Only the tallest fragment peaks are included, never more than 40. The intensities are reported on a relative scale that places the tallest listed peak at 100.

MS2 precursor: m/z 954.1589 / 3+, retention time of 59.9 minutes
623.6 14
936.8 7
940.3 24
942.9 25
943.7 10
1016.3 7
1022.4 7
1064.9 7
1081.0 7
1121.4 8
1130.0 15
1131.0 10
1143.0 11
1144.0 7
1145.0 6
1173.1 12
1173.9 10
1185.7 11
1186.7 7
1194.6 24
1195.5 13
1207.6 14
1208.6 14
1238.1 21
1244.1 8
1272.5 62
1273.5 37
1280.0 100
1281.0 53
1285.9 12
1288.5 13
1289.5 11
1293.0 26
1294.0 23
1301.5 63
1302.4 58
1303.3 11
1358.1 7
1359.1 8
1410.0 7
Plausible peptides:
#1 [Delta:H(2)C(2)]-QYGVESQEVLNQVDRLNRMISDLK, 0.30
#2 something unlisted, 0.70
Peaks accounted for:
- y(10)++, 623.6
- y(17)++, 1022.4
- y(19)++, 1130.0
- y(22)++, 1272.5
- b(16)++, 942.9
- b(22)++, 1301.5
- b(23)++, 1358.1

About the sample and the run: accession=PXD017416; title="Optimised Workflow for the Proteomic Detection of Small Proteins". Source organism: Bacillus subtilis subsp. subtilis str. 168. Recorded for this sample: strain: 168 trp+; material: cells (intracellular proteins); extract: Lys-C digest; method: LTQ Orbitrap Elite, CID. Precursor fragmentation: CID. Fragments were measured at unit resolution, so match them within 0.5 m/z.